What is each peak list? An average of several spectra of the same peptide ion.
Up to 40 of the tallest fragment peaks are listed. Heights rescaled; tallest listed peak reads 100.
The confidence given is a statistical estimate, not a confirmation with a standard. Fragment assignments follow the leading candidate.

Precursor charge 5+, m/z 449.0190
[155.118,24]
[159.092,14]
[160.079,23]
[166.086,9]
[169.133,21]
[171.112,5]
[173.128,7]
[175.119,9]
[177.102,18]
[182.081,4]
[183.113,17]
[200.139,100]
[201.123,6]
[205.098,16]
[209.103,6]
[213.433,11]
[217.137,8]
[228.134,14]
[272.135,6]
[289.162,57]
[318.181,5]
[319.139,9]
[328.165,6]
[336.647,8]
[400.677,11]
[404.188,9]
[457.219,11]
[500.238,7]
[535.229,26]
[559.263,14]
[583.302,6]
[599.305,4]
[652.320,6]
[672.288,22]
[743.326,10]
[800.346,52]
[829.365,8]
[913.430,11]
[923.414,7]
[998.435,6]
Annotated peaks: {"y1": 182.08, "y2": 319.14, "y2 2+": 160.08, "y8": 998.44, "y4-NH3 2+": 272.14, "b3-H2O": 328.17, "a2": 217.14, "a3": 318.18, "W immonium": 159.09}
Putative peptide: LMTPAHGHVWLDGEHIQHY [0.60]

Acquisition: The sample material stems from Escherichia coli. Fragmentation was done with HCD.